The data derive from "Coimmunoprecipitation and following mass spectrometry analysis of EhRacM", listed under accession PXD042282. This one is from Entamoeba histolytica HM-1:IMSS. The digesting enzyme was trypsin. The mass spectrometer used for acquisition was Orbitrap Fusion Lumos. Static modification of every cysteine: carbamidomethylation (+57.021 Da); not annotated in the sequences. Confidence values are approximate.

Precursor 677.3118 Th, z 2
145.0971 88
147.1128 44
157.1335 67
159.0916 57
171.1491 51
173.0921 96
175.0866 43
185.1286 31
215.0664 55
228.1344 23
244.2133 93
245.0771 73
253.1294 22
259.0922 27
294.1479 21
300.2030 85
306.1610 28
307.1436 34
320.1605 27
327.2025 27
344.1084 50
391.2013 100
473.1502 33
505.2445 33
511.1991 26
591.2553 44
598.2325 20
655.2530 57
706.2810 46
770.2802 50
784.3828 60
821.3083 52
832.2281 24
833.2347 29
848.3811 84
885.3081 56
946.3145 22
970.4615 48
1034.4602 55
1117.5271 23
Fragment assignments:
147.1128 y1 +K
294.1479 y2 +M[+15.9949]
391.2013 y3 +P
505.2445 y4 +N
848.3811 y7 +DEV
1034.4602 y8 +W
173.0921 b2 +TA
320.1605 b3 +F
327.2025 y3-CH4SO
784.3828 y7-CH4SO
970.4615 y8-CH4SO
1117.5271 y9-CH4SO
145.0971 a2
159.0916 imm W
Best hit: TAFWDEVNPM[+15.9949]K (very strong)
Modifications: oxidation on M10 | Chemical formula: C61H88N14O19S | Calculated monoisotopic mass: 1352.6071 Da | Precursor mass error: +1.4 ppm | Share of listed intensity explained: 40% | Cleavages seen: 7 of 10 | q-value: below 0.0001 | Taxon: Entamoeba histolytica | Measured neutral mass: 1352.609 Da | Stretches of unproven order: T1-A2, D5-V7